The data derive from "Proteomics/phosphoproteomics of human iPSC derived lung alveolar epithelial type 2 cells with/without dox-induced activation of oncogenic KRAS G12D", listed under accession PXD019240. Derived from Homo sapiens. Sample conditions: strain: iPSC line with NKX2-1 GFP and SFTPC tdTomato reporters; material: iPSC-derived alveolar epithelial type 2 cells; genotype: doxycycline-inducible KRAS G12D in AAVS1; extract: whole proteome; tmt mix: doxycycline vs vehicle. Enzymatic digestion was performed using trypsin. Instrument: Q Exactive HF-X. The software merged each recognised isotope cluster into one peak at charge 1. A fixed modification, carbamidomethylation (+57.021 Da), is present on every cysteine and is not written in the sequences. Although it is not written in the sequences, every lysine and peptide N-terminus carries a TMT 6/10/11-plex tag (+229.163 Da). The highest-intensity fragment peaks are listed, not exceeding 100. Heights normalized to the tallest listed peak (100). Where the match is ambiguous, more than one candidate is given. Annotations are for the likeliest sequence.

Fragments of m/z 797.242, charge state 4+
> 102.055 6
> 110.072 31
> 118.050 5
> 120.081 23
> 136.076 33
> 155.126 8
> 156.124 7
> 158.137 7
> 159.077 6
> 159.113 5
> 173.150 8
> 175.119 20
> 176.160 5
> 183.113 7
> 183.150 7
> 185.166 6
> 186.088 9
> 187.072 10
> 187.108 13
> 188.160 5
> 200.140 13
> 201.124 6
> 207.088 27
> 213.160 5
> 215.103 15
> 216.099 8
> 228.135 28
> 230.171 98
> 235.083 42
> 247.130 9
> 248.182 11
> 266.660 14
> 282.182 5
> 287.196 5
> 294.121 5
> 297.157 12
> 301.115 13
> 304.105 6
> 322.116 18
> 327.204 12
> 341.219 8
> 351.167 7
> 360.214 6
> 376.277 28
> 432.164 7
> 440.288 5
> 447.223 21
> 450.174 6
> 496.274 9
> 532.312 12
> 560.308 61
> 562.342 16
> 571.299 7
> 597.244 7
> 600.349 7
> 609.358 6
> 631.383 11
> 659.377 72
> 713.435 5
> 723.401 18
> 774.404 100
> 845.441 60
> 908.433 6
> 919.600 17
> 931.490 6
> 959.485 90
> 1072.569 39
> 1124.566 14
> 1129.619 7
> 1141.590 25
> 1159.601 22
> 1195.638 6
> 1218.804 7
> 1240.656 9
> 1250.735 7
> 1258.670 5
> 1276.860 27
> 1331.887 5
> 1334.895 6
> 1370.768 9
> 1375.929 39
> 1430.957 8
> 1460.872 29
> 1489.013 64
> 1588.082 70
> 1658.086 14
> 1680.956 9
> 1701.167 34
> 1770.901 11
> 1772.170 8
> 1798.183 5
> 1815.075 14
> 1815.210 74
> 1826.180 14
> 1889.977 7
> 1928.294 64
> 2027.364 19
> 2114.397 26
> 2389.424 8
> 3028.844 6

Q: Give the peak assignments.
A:
- 376.277: y1 +K
- 562.342: y3 +GE
- 919.600: y4 +K
- 1276.860: y5 +K
- 1375.929: y6 +V
- 1489.013: y7 +I
- 1588.082: y8 +V
- 1701.167: y9 +L
- 1815.210: y10 +N
- 1928.294: y11 +L
- 2027.364: y12 +V
- 2114.397: y13 +S
- 287.196: b1 +G
- 447.223: b2 +C
- 560.308: b3 +I
- 659.377: b4 +V
- 774.404: b5 +D
- 845.441: b6 +A
- 959.485: b7 +N
- 1072.569: b8 +L
- 1159.601: b9 +S
- 1258.670: b10 +V
- 1798.183: y10-NH3
- 1141.590: b9-H2O
- 1240.656: b10-H2O
- 532.312: a3
- 631.383: a4
- 931.490: a7
- 159.077: DA-CO internal
- 159.113: SV-CO internal
- 183.113: LS-H2O internal
- 185.166: IV-CO internal
- 186.088: AN internal
- 187.072: DA internal
- 187.108: SV internal
- 200.140: NL-CO internal
- 201.124: LS internal
- 213.160: IV internal
- 215.103: VD internal
- 228.135: NL internal
- 301.115: DAN internal
- 327.204: VLN internal
- 341.219: LNL internal
- 440.288: VLNL internal
- 102.055: E immonium
- 230.171: whole tag

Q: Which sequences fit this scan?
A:
1. GCIVDANLSVLNLVIVKKGEK (0.99)

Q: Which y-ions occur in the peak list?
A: y1, y3, y4, y5, y6, y7, y8, y9, y10, y11, y12 and y13.

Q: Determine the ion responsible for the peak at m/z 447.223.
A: The ion observed at m/z 447.223 is b2. It represents the first 2 residues (GC), charge 1+.

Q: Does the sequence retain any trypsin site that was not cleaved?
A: n = 2; after K17 and K18.